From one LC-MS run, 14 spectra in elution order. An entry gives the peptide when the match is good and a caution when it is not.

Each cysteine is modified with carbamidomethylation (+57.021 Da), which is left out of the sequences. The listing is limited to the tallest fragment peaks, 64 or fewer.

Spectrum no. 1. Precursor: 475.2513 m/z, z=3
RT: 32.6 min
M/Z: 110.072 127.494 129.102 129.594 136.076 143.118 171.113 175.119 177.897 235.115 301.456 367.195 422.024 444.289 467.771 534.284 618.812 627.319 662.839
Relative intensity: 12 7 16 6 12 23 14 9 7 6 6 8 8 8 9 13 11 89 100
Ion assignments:
y(1): 175.12
y(4): 444.29
y(9)²⁺: 534.28
y(11)²⁺: 627.32
y(12)²⁺: 662.84
b(2): 171.11
y(8)-H2O²⁺: 467.77
y(11)-NH3²⁺: 618.81
a(2): 143.12
H immonium: 110.07
Likeliest peptide: VAGEDSRHQIGVR
Conf.: 0.90
Could also be: none

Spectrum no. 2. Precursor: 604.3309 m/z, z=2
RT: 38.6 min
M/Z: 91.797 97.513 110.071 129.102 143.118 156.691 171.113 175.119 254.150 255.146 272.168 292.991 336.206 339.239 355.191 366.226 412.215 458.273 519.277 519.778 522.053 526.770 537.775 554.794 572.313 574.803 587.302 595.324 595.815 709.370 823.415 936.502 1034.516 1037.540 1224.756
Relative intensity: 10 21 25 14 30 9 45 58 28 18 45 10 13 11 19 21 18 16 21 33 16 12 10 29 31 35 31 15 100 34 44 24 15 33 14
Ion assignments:
y(1): 175.12
y(2): 272.17
y(4): 458.27
y(5): 572.31
y(6): 709.37
y(6)²⁺: 355.19
y(7): 823.42
y(7)²⁺: 412.22
y(9): 1037.54
y(9)²⁺: 519.28
y(10)²⁺: 554.79
b(2): 171.11
b(9): 936.50
y(2)-NH3: 255.15
b(3)-H2O: 254.15
a(2): 143.12
parent-H2O²⁺: 595.32
parent-NH3²⁺: 595.82
H immonium: 110.07
Likeliest peptide: VATLNHNSVPR
Conf.: 0.99
Could also be: none

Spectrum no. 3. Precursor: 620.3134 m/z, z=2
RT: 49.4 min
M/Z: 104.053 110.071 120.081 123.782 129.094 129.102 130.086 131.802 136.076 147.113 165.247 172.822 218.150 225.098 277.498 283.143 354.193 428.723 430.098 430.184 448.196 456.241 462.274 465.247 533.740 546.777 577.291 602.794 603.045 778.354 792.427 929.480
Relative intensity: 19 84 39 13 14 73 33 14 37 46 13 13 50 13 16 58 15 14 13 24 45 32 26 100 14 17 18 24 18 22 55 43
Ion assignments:
y(1): 147.11
y(2): 218.15
y(4): 462.27
y(7): 792.43
y(8): 929.48
y(8)²⁺: 465.25
y(9)²⁺: 546.78
b(3): 448.20
b(6): 778.35
y(1)-H2O: 129.10
y(1)-NH3: 130.09
y(8)-H2O²⁺: 456.24
b(3)-H2O: 430.18
a(2): 283.14
internal HS: 225.10
M immonium: 104.05
H immonium: 110.07
F immonium: 120.08
Y immonium: 136.08
Likeliest peptide: FYHSKDLMAK
Conf.: 0.99
Could also be: none

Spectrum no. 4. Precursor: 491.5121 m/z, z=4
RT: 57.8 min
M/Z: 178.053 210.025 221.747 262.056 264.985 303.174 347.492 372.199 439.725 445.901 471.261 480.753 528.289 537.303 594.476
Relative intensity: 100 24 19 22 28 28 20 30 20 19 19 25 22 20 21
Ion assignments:
y(3): 303.17
y(8)²⁺: 480.75
y(9)²⁺: 537.30
b(3): 372.20
b(4): 471.26
b(5): 528.29
Likeliest peptide: RTNVGSQFLYTQKHGAR
Conf.: 0.90
Could also be: none

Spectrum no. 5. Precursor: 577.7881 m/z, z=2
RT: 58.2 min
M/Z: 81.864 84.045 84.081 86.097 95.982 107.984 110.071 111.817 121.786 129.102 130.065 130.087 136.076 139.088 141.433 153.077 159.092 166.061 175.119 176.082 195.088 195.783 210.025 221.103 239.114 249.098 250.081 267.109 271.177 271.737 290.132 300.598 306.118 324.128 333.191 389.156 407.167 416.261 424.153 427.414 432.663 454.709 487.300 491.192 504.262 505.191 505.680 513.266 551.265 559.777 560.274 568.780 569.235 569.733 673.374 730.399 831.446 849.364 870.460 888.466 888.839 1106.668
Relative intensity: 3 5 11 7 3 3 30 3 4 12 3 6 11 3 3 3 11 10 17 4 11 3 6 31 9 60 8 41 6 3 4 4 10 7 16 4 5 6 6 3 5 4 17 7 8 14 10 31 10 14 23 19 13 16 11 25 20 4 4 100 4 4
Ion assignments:
y(1): 175.12
y(3): 416.26
y(4): 487.30
y(5): 673.37
y(6): 730.40
y(7): 831.45
y(8): 888.47
y(9)²⁺: 513.27
b(2): 267.11
b(3): 324.13
y(2)-NH3: 271.18
y(8)-H2O: 870.46
y(9)-H2O²⁺: 504.26
b(2)-H2O: 249.10
b(3)-H2O: 306.12
b(4)-H2O: 407.17
b(8)-H2O: 849.36
a(2): 239.11
parent-H2O²⁺: 568.78
internal HG: 195.09
E-H2O immonium: 84.05
L/I immonium: 86.10
H immonium: 110.07
W immonium: 159.09
Likeliest peptide: EHGTGWAQLR
Conf.: 0.99
Could also be: none

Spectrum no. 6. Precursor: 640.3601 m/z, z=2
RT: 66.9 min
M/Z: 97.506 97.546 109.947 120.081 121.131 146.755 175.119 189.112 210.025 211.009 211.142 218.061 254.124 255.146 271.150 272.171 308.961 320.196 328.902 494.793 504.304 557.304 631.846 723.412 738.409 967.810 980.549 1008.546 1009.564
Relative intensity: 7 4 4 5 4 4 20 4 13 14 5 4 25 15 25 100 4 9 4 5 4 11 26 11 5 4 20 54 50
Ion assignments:
y(1): 175.12
y(2): 272.17
y(5): 557.30
y(9): 1009.56
b(2): 271.15
b(6): 723.41
b(9): 1008.55
y(2)-NH3: 255.15
b(2)-NH3: 254.12
a(9): 980.55
parent-NH3²⁺: 631.85
internal PL: 211.14
Likeliest peptide: NRPLLEVGEPR
Conf.: 0.90
Could also be: none

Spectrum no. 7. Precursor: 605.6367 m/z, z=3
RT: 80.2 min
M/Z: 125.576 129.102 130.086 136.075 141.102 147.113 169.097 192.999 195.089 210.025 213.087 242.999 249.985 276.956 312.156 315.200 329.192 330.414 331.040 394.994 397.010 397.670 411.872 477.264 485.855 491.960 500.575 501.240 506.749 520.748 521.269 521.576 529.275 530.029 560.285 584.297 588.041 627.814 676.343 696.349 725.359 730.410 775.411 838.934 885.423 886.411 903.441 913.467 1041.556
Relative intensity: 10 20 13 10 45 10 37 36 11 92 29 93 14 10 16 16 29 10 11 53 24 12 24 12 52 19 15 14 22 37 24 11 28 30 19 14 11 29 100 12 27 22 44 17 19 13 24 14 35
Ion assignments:
y(3): 329.19
y(5): 529.28
y(6): 676.34
y(7): 775.41
y(11)²⁺: 584.30
y(12)²⁺: 627.81
y(13)²⁺: 696.35
y(15)³⁺: 521.27
b(10): 903.44
b(11)²⁺: 520.75
b(10)-H2O: 885.42
b(10)-NH3: 886.41
Likeliest peptide: [Gln->pyro-Glu]-QAALGHSGPTHVFAEGPR
Conf.: 0.90
Could also be: none

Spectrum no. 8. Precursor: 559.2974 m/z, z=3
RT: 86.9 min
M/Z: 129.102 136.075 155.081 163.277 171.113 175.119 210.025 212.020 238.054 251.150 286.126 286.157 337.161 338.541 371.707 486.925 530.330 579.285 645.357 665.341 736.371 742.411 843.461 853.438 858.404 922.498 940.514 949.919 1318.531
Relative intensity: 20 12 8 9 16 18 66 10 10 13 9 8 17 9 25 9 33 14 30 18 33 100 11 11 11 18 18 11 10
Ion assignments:
y(1): 175.12
y(4): 530.33
y(5): 645.36
y(6): 742.41
y(6)²⁺: 371.71
y(7): 843.46
y(8): 940.51
b(3): 337.16
b(6): 665.34
b(7): 736.37
y(8)-H2O: 922.50
internal HL: 251.15
Likeliest peptide: AQHLTNAPTPDELLR
Conf.: 0.99
Could also be: none

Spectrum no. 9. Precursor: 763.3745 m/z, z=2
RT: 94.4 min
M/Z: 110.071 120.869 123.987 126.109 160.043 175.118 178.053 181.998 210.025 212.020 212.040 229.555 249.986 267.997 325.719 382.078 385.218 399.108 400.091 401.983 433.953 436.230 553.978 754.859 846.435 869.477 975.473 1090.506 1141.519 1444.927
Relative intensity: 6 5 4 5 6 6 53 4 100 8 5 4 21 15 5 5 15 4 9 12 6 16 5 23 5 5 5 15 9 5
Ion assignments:
y(1): 175.12
y(3): 436.23
y(9): 1141.52
b(3): 385.22
b(7): 846.44
b(8): 975.47
b(9): 1090.51
parent-NH3²⁺: 754.86
Likeliest peptide: RIDYGQLEDFNR
Conf.: 0.90
Could also be: none

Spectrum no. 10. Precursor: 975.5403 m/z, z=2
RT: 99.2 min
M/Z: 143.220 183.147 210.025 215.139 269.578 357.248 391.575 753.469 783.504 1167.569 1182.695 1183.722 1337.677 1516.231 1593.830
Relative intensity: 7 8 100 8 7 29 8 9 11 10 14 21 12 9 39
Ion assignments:
y(3): 357.25
y(7): 783.50
b(9): 1167.57
b(11): 1337.68
b(13): 1593.83
Likeliest peptide: LFEITREYDAVQKPLK
Conf.: 0.60
Could also be: none

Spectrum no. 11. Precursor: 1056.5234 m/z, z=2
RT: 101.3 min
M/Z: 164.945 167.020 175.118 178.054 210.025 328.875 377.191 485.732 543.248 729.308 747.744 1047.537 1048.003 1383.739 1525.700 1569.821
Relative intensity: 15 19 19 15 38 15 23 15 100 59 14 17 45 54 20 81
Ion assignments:
y(1): 175.12
y(4): 543.25
y(6): 729.31
y(13): 1525.70
b(3): 377.19
b(12): 1383.74
b(14): 1569.82
parent-H2O²⁺: 1047.54
parent-NH3²⁺: 1048.00
Likeliest peptide: GYRPIPNPILFDADAHCR
Conf.: 0.90
Could also be: none

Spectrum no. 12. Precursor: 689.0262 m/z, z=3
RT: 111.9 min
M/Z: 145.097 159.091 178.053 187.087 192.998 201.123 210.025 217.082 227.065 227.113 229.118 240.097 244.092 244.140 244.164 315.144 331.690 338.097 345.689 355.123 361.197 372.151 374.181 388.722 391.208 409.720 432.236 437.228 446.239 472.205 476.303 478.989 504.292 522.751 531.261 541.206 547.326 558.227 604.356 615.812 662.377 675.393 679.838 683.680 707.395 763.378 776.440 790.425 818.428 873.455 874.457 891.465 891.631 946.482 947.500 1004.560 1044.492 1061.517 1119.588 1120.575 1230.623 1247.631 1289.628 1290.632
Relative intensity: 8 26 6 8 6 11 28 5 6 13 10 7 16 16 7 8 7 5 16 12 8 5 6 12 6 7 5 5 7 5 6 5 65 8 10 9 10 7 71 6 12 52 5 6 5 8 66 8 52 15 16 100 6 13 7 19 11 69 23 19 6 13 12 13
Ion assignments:
y(2): 244.16
y(4): 547.33
y(5): 604.36
y(6): 675.39
y(7): 776.44
y(7)²⁺: 388.72
y(8): 891.47
y(8)²⁺: 446.24
y(9): 1004.56
y(10): 1119.59
y(11): 1247.63
b(2): 244.14
b(3): 391.21
b(4): 504.29
b(5)²⁺: 345.69
b(6): 818.43
b(6)²⁺: 409.72
b(7): 946.48
b(8): 1061.52
b(8)²⁺: 531.26
b(10): 1289.63
y(8)-H2O: 873.46
y(8)-H2O²⁺: 437.23
y(11)-NH3: 1230.62
y(11)-NH3²⁺: 615.81
y(12)-NH3²⁺: 679.84
b(2)-NH3: 227.11
b(3)-NH3: 374.18
b(8)-NH3: 1044.49
b(8)-NH3²⁺: 522.75
internal DI-CO: 201.12
internal DT: 217.08
internal DI: 229.12
internal QD: 244.09
internal WQ: 315.14
internal GFR: 361.20
internal QQD: 372.15
internal AGFR: 432.24
internal QDID: 472.21
internal WQQD: 558.23
W immonium: 159.09
y(8)-H2O 13C: 874.46
b(10) 13C: 1290.63
Likeliest peptide: SRFLWQQDIDTAGFRPK
Conf.: 0.99
Could also be: none

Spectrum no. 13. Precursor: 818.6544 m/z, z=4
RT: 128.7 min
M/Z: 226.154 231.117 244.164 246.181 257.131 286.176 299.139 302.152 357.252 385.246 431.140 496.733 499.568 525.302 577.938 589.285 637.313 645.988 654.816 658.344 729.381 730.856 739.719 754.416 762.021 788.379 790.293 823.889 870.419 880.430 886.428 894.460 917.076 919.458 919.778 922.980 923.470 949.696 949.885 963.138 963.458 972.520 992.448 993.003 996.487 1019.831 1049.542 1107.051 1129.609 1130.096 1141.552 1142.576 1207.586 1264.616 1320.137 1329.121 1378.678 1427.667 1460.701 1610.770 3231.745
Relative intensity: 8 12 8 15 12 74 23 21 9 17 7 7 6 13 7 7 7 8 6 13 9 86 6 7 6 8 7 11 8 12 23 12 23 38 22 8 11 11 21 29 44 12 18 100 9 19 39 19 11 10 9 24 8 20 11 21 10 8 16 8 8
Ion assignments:
y(2): 246.18
y(6): 658.34
y(7): 729.38
y(11): 1141.55
y(13): 1460.70
y(13)²⁺: 730.86
y(14)²⁺: 788.38
y(15)²⁺: 823.89
y(16)²⁺: 880.43
y(18)²⁺: 993.00
y(19)²⁺: 1049.54
y(20)²⁺: 1107.05
y(21)²⁺: 1142.58
y(23)²⁺: 1264.62
y(24)²⁺: 1329.12
y(24)³⁺: 886.43
y(25)²⁺: 1378.68
y(25)³⁺: 919.46
y(26)³⁺: 963.14
y(28)³⁺: 1019.83
b(3): 286.18
b(4): 385.25
b(22)²⁺: 1207.59
b(26)³⁺: 923.47
y(24)-H2O²⁺: 1320.14
a(4): 357.25
internal PK: 226.15
internal VM: 231.12
internal AVM: 302.15
internal DEAD: 431.14
internal PKIAD: 525.30
Likeliest peptide: TIAVMVEDEADIPKIADYRPEGEAPGEEVK
Conf.: 0.50
Could also be: TIAVMVEDEADIPKLADYRPEGEAPGEEVK [0.50]
Mass alone cannot separate the I and L versions.

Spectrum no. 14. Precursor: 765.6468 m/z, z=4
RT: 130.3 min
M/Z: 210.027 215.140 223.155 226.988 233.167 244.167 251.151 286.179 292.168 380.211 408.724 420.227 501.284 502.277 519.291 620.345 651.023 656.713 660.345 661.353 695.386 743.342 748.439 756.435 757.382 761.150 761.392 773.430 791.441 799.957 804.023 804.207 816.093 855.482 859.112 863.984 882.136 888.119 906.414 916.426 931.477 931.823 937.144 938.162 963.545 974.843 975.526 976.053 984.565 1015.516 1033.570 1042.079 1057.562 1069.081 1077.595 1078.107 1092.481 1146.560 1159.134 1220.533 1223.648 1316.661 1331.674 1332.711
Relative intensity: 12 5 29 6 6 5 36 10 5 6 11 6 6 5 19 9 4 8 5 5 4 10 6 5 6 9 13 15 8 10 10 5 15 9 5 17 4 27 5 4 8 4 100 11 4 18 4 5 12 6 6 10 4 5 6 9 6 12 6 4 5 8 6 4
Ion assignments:
y(6)²⁺: 408.72
y(12)²⁺: 756.44
y(13)²⁺: 799.96
y(14)²⁺: 863.98
y(16)²⁺: 984.57
y(16)³⁺: 656.71
y(17)²⁺: 1042.08
y(18)²⁺: 1077.60
y(19)²⁺: 1159.13
y(20)²⁺: 1223.65
y(20)³⁺: 816.09
y(21)³⁺: 859.11
y(22)²⁺: 1331.67
y(22)³⁺: 888.12
y(23)³⁺: 937.14
y(24)³⁺: 974.84
b(2): 251.15
b(6): 743.34
b(7): 906.41
b(9): 1092.48
b(10): 1220.53
y(13)-NH3²⁺: 791.44
y(14)-NH3²⁺: 855.48
y(16)-NH3²⁺: 976.05
y(17)-NH3²⁺: 1033.57
y(18)-NH3²⁺: 1069.08
b(3)-H2O: 380.21
a(2): 223.16
parent-H2O⁴⁺: 761.15
parent-NH3⁴⁺: 761.39
Likeliest peptide: HLFSEEYADQLQSIIAIREERELNR
Conf.: 0.99
Could also be: none

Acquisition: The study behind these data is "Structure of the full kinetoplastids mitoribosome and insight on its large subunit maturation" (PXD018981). Species in the dataset: Leishmania tarentolae and Trypanosoma cruzi cruzi. Proteins precipitated in cold ammonium acetate/methanol, digested with trypsin, analysed by nanoLC-MS/MS on a Q Exactive Plus with EASY-nanoLC 1000, label-free. Proteins were proteolysed with trypsin.